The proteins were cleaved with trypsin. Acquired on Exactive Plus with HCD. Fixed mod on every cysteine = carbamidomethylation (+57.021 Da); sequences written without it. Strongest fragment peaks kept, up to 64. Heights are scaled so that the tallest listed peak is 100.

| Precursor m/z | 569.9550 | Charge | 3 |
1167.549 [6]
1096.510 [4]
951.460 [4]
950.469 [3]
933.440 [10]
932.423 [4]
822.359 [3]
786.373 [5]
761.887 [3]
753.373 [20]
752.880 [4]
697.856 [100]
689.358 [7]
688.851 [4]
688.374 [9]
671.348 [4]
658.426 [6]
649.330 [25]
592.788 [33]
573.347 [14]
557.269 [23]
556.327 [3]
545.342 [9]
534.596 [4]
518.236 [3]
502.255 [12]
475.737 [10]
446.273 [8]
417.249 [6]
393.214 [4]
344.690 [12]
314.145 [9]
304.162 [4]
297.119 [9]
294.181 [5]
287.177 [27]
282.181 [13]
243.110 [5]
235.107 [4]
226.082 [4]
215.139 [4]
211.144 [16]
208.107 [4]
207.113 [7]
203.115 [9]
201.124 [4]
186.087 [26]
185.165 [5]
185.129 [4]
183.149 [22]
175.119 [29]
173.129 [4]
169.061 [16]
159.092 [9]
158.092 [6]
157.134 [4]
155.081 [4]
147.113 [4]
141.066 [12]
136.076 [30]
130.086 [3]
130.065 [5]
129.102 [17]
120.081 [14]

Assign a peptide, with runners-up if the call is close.
ANQPLAYFDDLRER, firm

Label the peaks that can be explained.
y1+: 175.119
y2+: 304.162
y4+: 573.347
y4++: 287.177
y5+: 688.374
y5++: 344.690
y7+: 950.469
y7++: 475.737
y8++: 557.269
y9++: 592.788
y10++: 649.330
y11++: 697.856
y12++: 761.887
b2+: 186.087
b3+: 314.145
y5-NH3+: 671.348
y6-NH3+: 786.373
y7-NH3+: 933.440
y8-NH3+: 1096.510
y9-NH3+: 1167.549
y11-H2O++: 688.851
y12-H2O++: 752.880
y12-NH3++: 753.373
b2-NH3+: 169.061
b3-NH3+: 297.119
a2+: 158.092
internal LA-CO: 157.134
internal PL-CO: 183.149
internal LA: 185.129
internal AY-CO: 207.113
internal PL: 211.144
internal AY: 235.107
internal NQ: 243.110
internal PLA: 282.181
F immonium: 120.081
Y immonium: 136.076
y11-H2O++ 13C: 689.358

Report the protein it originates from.
2-hydroxyglutaryl-CoA dehydratase, D-component (Moth_1446, Q2RII3), residues 2 to 15; it is shared, with other genes numbering 1.

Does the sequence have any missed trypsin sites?
Yes, 1: after R12.

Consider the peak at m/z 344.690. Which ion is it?
That's y5++ at m/z 344.690, in other words the last 5 residues (DLRER), charge 2+.

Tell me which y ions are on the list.
y1, y2, y4, y5, y7, y8, y9, y10, y11 and y12.